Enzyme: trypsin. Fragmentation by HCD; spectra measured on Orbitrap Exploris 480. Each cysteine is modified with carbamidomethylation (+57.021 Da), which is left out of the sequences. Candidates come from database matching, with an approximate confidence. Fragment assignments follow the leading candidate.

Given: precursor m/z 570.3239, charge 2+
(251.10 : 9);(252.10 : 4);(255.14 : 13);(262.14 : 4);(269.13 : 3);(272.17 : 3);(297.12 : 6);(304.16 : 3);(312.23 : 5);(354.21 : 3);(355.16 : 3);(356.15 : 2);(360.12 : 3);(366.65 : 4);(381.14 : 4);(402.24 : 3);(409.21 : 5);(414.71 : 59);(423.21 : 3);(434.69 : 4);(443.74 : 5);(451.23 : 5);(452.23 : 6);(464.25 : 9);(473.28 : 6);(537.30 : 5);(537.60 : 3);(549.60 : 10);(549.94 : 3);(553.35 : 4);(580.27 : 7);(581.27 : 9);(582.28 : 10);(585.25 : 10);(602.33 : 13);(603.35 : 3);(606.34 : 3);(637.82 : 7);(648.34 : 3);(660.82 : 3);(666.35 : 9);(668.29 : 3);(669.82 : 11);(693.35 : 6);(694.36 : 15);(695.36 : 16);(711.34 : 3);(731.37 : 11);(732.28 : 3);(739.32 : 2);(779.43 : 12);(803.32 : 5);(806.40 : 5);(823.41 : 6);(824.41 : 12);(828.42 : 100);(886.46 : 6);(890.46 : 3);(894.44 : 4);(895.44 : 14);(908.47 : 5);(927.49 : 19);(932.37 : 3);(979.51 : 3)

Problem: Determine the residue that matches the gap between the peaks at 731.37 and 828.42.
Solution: That is a gap of 97.05, so it matches proline (P) (residue mass 97.05).

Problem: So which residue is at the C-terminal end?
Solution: R = arginine.

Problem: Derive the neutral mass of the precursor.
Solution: Evaluating 2 × (m/z − 1.00728) gives 1138.633 Da.

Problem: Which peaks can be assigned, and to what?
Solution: y8 828.42 | y8++ 414.71 | y9 927.49 | y6 602.33 | y7 731.37 | y9++ 464.25 | y5 473.28 | b3 312.23 | y4 402.24

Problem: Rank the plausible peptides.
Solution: VIVPEEAGAVR
Confidence in the match: secure
Other candidates: -

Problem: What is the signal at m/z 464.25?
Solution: At m/z 464.25 the ion is y9++, which denotes the last 9 residues (VPEEAGAVR), charge 2+.

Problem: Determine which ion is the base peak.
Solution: m/z 828.42 is due to y8, that is, the last 8 residues (PEEAGAVR), charge 1+.